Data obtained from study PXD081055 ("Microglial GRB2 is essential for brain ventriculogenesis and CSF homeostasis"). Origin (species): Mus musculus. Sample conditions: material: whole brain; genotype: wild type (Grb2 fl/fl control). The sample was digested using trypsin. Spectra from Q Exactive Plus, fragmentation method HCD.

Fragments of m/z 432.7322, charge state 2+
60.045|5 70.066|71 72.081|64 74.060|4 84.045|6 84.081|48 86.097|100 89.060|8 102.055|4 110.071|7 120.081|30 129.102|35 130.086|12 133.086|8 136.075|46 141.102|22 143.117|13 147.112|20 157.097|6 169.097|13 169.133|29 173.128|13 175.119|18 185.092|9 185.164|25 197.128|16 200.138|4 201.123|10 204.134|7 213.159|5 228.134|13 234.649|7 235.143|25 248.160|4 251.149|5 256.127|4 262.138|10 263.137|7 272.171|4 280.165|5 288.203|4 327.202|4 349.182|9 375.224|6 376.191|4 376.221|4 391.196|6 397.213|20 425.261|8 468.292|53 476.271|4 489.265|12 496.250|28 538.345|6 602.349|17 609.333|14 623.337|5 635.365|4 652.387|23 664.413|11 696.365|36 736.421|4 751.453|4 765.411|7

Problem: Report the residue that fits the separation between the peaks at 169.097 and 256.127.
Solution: Delta = 87.030; match: serine (S) (residue mass 87.032).

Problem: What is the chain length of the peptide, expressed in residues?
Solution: Length: 8 residues.

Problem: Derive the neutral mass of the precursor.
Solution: From (m/z − 1.00728) × 2 we get 863.450 Da.

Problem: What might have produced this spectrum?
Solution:
- APSLFSSR - 0.99

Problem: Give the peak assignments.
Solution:
y1 +R 175.12
y3 +SS 349.18
y4 +F 496.25
y5 +L 609.33
y6 +S 696.37
y7^2 +P 397.21
b2 +AP 169.10
b3 +S 256.13
a2 141.10
a3 228.13
imm(S) 60.05
imm(P) 70.07
imm(L/I) 86.10
imm(F) 120.08

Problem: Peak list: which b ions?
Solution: b2 and b3.